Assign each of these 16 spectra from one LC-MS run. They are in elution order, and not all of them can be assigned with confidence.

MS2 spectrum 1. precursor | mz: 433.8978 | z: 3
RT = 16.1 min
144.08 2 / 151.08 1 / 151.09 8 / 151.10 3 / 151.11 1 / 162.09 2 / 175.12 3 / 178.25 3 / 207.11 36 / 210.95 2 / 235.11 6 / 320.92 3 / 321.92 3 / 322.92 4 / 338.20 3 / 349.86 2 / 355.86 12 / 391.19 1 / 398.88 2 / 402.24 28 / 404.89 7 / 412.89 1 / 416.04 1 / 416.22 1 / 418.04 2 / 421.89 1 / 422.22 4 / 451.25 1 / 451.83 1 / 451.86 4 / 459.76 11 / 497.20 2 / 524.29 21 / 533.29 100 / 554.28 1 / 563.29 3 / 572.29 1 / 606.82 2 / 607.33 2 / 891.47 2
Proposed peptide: SFFDKKRSER - 99%
Monoisotopic mass: 1298.6731 Da | Error: -1.2 ppm | Cleavages seen: 7 of 9 | Source protein: DNA polymerase kappa (POLK, Q9UBT6) | Precursor neutral mass: 1298.672 Da
Fragment ions:
* 533.29 = y8++
* 207.11 = a2+
* 402.24 = y6++
* 524.29 = y8-H2O++
* 355.86 = y8+++
* 459.76 = y7++
* 404.89 = y9+++
* 235.11 = b2+
* 338.20 = y5++
* 175.12 = y1+
* 563.29 = b9++
* 607.33 = y9++ isotope
* 497.20 = b4+
* 606.82 = y9++
* 554.28 = b9-H2O++
* 391.19 = y3+

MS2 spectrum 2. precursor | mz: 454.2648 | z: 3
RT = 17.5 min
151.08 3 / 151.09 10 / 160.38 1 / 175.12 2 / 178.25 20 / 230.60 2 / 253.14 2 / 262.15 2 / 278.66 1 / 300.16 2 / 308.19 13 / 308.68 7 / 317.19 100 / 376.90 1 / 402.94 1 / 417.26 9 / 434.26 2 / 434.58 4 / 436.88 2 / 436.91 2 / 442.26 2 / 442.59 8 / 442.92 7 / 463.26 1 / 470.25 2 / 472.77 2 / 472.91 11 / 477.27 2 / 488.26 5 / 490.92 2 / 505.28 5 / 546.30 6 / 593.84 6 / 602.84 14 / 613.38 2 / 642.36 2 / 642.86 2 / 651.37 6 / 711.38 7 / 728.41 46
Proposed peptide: RIFPVDKSRSR - 99%
Monoisotopic mass: 1359.7735 Da | Error: -0.7 ppm | Cleavages seen: 8 of 10 | Source protein: DDB1- and CUL4-associated factor 13 (DCAF13, Q9NV06) | Precursor neutral mass: 1359.773 Da
Fragment ions:
* 317.19 = y5++
* 728.41 = b6+
* 602.84 = y10++
* 308.19 = y5-H2O++
* 417.26 = b3+
* 711.38 = b6-NH3+
* 308.68 = y5-NH3++
* 593.84 = b10++
* 546.30 = y9++
* 488.26 = y4-NH3+
* 505.28 = y4+
* 253.14 = y4++
* 613.38 = b5+
* 262.15 = y2+
* 472.77 = y8++
* 175.12 = y1+
* 463.26 = b8-H2O++

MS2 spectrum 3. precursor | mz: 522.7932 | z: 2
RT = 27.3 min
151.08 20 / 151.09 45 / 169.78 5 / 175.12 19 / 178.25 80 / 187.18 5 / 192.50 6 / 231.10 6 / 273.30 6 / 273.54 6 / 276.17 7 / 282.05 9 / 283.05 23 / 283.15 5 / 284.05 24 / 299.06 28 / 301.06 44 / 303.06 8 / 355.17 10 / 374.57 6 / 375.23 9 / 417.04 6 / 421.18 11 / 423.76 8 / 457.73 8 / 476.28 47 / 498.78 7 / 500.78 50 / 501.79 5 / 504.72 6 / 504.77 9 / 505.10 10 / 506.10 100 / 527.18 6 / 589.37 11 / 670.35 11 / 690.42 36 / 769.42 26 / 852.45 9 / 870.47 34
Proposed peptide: (-17.03)-QSRTITVTR - 99%
Monoisotopic mass: 1043.5724 Da | Error: -0.5 ppm | Cleavages seen: 7 of 8 | Source protein: Neuroblast differentiation-associated protein AHNAK (AHNAK, Q09666) | Precursor neutral mass: 1043.572 Da
Fragment ions:
* 476.28 = y4+
* 690.42 = y6+
* 870.47 = b8+
* 769.42 = b7+
* 175.12 = y1+
* 670.35 = b6+
* 589.37 = y5+
* 355.17 = b3+
* 852.45 = b8-H2O+
* 375.23 = y3+
* 423.76 = y7++
* 276.17 = y2+

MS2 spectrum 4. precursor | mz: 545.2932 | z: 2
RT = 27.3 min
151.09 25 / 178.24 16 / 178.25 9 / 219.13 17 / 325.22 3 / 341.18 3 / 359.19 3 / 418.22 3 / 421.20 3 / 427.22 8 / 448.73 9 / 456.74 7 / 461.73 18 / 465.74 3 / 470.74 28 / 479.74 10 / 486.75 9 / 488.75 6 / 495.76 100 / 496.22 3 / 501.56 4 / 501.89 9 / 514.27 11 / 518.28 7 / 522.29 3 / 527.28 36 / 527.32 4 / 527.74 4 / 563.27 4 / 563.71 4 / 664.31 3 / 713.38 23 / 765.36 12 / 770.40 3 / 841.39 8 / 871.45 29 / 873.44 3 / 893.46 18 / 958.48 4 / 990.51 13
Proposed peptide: VPKTTGEGTSL - 99%
Monoisotopic mass: 1088.5714 Da | Error: +0.5 ppm | Cleavages seen: 9 of 10 | Source protein: DNA replication licensing factor MCM6 (MCM6, Q14566) | Precursor neutral mass: 1088.572 Da
Fragment ions:
* 495.76 = y10++
* 871.45 = b9+
* 470.74 = b10-H2O++
* 713.38 = b7+
* 893.46 = y9+
* 219.13 = y2+
* 990.51 = y10+
* 765.36 = y8+
* 479.74 = b10++
* 486.75 = y10-H2O++
* 427.22 = b9-H2O++
* 527.32 = b5+
* 563.27 = y6+
* 958.48 = b10+
* 325.22 = b3+
* 359.19 = y4-H2O+
* 664.31 = y7+
* 770.40 = b8+

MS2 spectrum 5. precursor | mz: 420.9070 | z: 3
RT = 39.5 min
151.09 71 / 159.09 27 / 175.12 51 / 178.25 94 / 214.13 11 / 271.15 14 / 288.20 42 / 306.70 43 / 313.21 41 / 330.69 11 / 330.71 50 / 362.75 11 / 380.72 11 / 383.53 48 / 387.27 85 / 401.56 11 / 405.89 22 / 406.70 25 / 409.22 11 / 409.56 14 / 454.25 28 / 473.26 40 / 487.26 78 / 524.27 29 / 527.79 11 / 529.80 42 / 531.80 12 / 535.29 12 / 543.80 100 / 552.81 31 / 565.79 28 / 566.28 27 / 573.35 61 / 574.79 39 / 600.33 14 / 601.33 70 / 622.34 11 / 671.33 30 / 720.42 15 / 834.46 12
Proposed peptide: RNRNFWVLR - 99%
Monoisotopic mass: 1259.7000 Da | Error: -0.6 ppm | Cleavages seen: 8 of 8 | Source protein: Zinc finger protein 282 (ZNF282, Q9UDV7) | Precursor neutral mass: 1259.699 Da
Fragment ions:
* 543.80 = b8++
* 387.27 = y3+
* 487.26 = b7++
* 573.35 = y4+
* 175.12 = y1+
* 288.20 = y2+
* 552.81 = y8++
* 671.33 = b5-NH3+
* 524.27 = b4-NH3+
* 159.09 = Imm-W
* 720.42 = y5+
* 271.15 = b2+
* 535.29 = b8-NH3++
* 834.46 = y6+
* 409.22 = y6-NH3++
* 214.13 = b3++

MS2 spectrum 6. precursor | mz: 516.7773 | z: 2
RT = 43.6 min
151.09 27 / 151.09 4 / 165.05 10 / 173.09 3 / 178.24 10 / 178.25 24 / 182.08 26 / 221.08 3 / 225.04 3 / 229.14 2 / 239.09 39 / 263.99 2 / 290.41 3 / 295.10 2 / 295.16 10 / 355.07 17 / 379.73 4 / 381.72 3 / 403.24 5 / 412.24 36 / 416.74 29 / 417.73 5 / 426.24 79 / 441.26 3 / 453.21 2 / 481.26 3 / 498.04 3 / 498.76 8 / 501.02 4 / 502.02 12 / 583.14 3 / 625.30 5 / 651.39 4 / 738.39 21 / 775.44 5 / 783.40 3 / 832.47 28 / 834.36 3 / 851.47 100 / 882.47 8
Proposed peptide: AEGPNRLLY - 99%
Monoisotopic mass: 1031.5400 Da | Error: +0.1 ppm | Cleavages seen: 6 of 8 | Source protein: Lysophospholipid acyltransferase LPCAT4 (LPCAT4, Q643R3) | Precursor neutral mass: 1031.540 Da
Fragment ions:
* 851.47 = b8+
* 426.24 = b8++
* 416.74 = y7++
* 832.47 = y7+
* 182.08 = y1+
* 738.39 = b7+
* 295.16 = y2+
* 417.73 = b8-NH3++
* 625.30 = b6+
* 775.44 = y6+
* 173.09 = a2+
* 481.26 = y8++

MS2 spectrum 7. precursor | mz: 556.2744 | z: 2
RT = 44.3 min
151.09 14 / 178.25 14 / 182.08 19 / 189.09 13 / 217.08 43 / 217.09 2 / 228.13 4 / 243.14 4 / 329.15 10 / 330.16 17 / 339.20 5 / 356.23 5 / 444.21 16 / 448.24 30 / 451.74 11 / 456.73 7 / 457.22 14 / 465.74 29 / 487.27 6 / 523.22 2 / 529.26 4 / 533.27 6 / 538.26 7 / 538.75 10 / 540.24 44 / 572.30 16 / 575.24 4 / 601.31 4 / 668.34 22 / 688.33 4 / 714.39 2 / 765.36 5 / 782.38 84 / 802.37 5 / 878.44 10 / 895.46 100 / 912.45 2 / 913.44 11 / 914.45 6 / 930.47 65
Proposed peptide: SEINKPNFY - 99%
Monoisotopic mass: 1110.5346 Da | Error: -0.3 ppm | Cleavages seen: 6 of 8 | Source protein: Deoxynucleotidyltransferase terminal-interacting protein 2 (DNTTIP2, Q5QJE6) | Precursor neutral mass: 1110.534 Da
Fragment ions:
* 895.46 = y7+
* 782.38 = y6+
* 930.47 = b8+
* 540.24 = y4+
* 217.08 = b2+
* 448.24 = y7++
* 465.74 = b8++
* 668.34 = y5+
* 182.08 = y1+
* 330.16 = b3+
* 572.30 = b5+
* 444.21 = b4+
* 457.22 = b8-NH3++
* 189.09 = a2+
* 913.44 = b8-NH3+
* 329.15 = y2+
* 878.44 = y7-NH3+
* 456.73 = b8-H2O++
* 487.27 = int KPNF
* 765.36 = y6-NH3+
* 356.23 = int INK
* 243.14 = int NK
* 228.13 = int IN
* 912.45 = b8-H2O+
* 523.22 = y4-NH3+

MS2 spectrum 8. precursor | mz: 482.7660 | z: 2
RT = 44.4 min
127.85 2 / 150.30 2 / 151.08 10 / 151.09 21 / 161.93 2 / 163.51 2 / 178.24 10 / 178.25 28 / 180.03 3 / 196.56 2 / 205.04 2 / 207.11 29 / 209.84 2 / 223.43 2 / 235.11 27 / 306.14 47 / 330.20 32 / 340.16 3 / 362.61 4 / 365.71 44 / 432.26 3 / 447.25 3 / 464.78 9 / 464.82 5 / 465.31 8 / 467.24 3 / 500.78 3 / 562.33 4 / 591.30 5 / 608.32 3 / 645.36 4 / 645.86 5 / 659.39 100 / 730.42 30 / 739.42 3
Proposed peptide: unassigned
Precursor neutral mass: 963.517 Da

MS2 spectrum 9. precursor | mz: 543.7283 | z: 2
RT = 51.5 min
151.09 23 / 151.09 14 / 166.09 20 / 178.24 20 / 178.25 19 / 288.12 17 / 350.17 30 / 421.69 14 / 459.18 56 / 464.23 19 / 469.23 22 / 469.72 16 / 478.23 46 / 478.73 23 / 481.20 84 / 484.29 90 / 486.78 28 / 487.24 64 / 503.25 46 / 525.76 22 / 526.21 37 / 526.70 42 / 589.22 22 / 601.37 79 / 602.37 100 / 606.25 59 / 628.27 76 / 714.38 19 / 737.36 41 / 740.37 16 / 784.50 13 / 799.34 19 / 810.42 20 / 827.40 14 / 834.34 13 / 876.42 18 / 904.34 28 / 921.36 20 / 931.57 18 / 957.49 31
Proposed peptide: SEAGNFGGNSF - 99%
Monoisotopic mass: 1085.4414 Da | Error: +0.6 ppm | Cleavages seen: 5 of 10 | Source protein: Replication protein A 32 kDa subunit (RPA2, P15927) | Precursor neutral mass: 1085.442 Da
Fragment ions:
* 481.20 = y5+
* 628.27 = y6+
* 606.25 = b6+
* 459.18 = b5+
* 904.34 = b10-NH3+
* 589.22 = b6-NH3+
* 921.36 = b10+
* 166.09 = y1+
* 799.34 = y8+
* 288.12 = b3+
* 834.34 = b9+

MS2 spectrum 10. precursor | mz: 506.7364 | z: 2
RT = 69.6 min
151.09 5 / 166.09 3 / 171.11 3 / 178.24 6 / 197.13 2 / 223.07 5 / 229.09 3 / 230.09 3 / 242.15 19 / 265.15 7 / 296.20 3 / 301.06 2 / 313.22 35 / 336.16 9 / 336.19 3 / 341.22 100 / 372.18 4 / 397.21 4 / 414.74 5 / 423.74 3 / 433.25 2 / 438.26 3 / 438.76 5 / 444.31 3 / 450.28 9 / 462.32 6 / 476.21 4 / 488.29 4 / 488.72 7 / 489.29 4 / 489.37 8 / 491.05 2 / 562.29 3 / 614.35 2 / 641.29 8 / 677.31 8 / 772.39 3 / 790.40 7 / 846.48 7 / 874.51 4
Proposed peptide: EEIFGTIGM(+15.99) - 90%
Monoisotopic mass: 1011.4583 Da | Error: -0.1 ppm | Cleavages seen: 3 of 8 | Source protein: Protein arginine N-methyltransferase 1 (PRMT1, Q99873) | Precursor neutral mass: 1011.458 Da
Fragment ions:
* 336.16 = y3+
* 677.31 = b6+
* 641.29 = y6+
* 790.40 = b7+
* 223.07 = y2+
* 476.21 = y5-H2O+
* 372.18 = b3+
* 772.39 = b7-H2O+

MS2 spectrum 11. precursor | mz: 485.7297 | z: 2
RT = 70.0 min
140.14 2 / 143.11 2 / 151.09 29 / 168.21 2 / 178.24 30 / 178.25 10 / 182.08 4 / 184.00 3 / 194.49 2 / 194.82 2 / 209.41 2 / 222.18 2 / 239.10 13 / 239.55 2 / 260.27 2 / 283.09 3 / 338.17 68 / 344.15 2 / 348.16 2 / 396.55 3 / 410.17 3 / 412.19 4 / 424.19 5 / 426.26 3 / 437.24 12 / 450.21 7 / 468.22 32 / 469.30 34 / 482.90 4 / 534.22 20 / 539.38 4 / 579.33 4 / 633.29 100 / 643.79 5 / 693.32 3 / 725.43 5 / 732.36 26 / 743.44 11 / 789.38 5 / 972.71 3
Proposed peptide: AEFDAVVGY - 99%
Monoisotopic mass: 969.4444 Da | Error: +0.5 ppm | Cleavages seen: 4 of 8 | Source protein: ADP-ribosylation factor-like protein 2-binding protein (ARL2BP, Q9Y2Y0) | Precursor neutral mass: 969.445 Da
Fragment ions:
* 633.29 = b6+
* 338.17 = y3+
* 732.36 = b7+
* 534.22 = b5+
* 239.10 = y2+
* 437.24 = y4+
* 789.38 = b8+
* 182.08 = y1+

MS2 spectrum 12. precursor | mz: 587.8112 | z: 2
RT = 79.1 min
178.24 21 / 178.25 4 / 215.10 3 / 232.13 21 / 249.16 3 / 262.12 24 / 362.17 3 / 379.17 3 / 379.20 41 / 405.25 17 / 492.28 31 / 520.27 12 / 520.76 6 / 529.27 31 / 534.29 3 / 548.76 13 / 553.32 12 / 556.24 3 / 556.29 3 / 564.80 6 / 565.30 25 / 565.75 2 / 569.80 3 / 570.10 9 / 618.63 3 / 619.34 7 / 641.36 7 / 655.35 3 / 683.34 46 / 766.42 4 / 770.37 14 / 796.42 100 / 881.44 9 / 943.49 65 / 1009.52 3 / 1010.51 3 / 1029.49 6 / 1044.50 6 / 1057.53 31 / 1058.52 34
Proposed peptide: KYIDYIFNV - 99%
Monoisotopic mass: 1173.6070 Da | Error: +0.7 ppm | Cleavages seen: 6 of 8 | Source protein: Probable E3 ubiquitin-protein ligase HERC6 (HERC6, Q8IVU3) | Precursor neutral mass: 1173.608 Da
Fragment ions:
* 796.42 = b6+
* 943.49 = b7+
* 683.34 = b5+
* 379.20 = y3+
* 529.27 = b8++
* 492.28 = y4+
* 1057.53 = b8+
* 262.12 = int FN
* 232.13 = y2+
* 405.25 = b3+
* 770.37 = y6+
* 520.27 = b4+
* 520.76 = b8-NH3++
* 1029.49 = y8-NH3+
* 655.35 = y5+
* 215.10 = y2-NH3+
* 362.17 = y3-NH3+

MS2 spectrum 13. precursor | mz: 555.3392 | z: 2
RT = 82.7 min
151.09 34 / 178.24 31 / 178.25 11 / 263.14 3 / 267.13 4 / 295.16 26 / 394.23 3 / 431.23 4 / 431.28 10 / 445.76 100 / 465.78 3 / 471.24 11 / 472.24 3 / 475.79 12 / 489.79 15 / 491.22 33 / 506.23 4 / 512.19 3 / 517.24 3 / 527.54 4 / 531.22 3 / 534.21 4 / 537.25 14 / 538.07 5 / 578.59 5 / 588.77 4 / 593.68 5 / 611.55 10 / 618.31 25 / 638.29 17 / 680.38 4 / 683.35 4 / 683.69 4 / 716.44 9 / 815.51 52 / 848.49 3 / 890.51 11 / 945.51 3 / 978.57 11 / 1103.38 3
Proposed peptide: LYLRGLVYL - 90%
Monoisotopic mass: 1108.6645 Da | Error: -0.6 ppm | Cleavages seen: 3 of 8 | Source protein: DENN domain-containing protein 3 (DENND3, A2RUS2) | Precursor neutral mass: 1108.664 Da
Fragment ions:
* 815.51 = b7+
* 295.16 = y2+
* 489.79 = b8++
* 978.57 = b8+
* 716.44 = b6+
* 394.23 = y3+

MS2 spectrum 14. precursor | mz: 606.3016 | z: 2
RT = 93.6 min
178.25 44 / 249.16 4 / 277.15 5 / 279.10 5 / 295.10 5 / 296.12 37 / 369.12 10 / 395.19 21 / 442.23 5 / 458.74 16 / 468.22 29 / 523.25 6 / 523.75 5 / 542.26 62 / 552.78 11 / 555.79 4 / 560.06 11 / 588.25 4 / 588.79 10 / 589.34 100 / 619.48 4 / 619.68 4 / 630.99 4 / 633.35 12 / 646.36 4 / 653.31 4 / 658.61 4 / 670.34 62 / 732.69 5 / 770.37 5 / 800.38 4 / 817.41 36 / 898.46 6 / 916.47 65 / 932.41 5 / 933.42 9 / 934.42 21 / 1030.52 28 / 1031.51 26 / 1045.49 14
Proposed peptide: QELADLFVNY - 99%
Monoisotopic mass: 1210.5870 Da | Error: +1.4 ppm | Cleavages seen: 5 of 9 | Source protein: Glycine--tRNA ligase (GARS1, P41250) | Precursor neutral mass: 1210.589 Da
Fragment ions:
* 916.47 = b8+
* 670.34 = b6+
* 542.26 = y4+
* 296.12 = y2+
* 817.41 = b7+
* 1030.52 = b9+
* 395.19 = y3+
* 898.46 = b8-H2O+
* 770.37 = y6+
* 279.10 = y2-NH3+
* 442.23 = b4+
* 800.38 = b7-NH3+
* 653.31 = b6-NH3+

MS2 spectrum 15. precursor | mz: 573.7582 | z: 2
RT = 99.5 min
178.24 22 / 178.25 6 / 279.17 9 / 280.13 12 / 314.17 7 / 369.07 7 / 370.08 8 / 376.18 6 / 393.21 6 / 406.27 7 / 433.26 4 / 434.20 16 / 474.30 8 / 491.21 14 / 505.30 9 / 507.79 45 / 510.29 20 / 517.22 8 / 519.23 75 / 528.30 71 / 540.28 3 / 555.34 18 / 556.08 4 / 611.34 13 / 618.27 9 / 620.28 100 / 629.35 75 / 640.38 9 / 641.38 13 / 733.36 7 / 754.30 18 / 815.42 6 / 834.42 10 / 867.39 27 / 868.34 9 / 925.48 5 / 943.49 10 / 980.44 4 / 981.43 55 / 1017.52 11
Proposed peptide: QEFSDFLNF - 99%
Monoisotopic mass: 1145.5029 Da | Error: -1.0 ppm | Cleavages seen: 4 of 8 | Source protein: Uncharacterized protein C2orf42 (C2orf42, Q9NWW7) | Precursor neutral mass: 1145.502 Da
Fragment ions:
* 981.43 = b8+
* 867.39 = b7+
* 754.30 = b6+
* 280.13 = y2+
* 376.18 = y3-NH3+
* 393.21 = y3+
* 540.28 = y4+

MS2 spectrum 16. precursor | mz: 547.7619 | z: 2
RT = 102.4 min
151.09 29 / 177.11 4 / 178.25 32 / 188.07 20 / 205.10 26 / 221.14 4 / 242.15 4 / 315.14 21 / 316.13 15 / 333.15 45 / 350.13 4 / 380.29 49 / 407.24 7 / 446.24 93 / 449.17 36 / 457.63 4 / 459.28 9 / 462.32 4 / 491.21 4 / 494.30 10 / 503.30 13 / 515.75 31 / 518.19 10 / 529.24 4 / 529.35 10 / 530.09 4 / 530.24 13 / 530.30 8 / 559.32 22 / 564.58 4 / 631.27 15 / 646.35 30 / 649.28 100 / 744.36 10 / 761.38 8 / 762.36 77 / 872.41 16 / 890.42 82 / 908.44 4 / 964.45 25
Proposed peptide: GEFDSLLQW - 99%
Monoisotopic mass: 1093.5080 Da | Error: +1.1 ppm | Cleavages seen: 7 of 8 | Source protein: TNF receptor-associated factor 5 (TRAF5, O00463) | Precursor neutral mass: 1093.509 Da
Fragment ions:
* 649.28 = b6+
* 446.24 = y3+
* 890.42 = b8+
* 762.36 = b7+
* 333.15 = y2+
* 449.17 = b4+
* 646.35 = y5+
* 205.10 = y1+
* 559.32 = y4+
* 315.14 = y2-H2O+
* 872.41 = b8-H2O+
* 631.27 = b6-H2O+
* 316.13 = b3-H2O+
* 518.19 = b5-H2O+
* 744.36 = b7-H2O+
* 761.38 = y6+
* 350.13 = int FDS
* 908.44 = y7+
* 242.15 = int LQ

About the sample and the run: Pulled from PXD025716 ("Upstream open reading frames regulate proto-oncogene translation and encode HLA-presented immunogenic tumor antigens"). organism=Homo sapiens. Immunopeptidome study searching for HLA class I ligands derived from upstream open reading frames (uORFs) in malignant and benign tissues to find tumor-associated antigens. This deposit holds only benign CD34-enriched hematopoietic progenitor cells from five donors, each measured in 3 to 5 technical replicate injections. Recorded for this sample: material: CD34-enriched hematopoietic progenitor cells from mobilized blood; clinical group: benign (no hematological malignancy); extract: HLA class I peptides (W6/32 immunoaffinity); method: nano-LC-MS/MS, Orbitrap Fusion Lumos, CID, positive. Take into account that no protease digestion was applied to these peptides. For these spectra the fragmentation method was CID.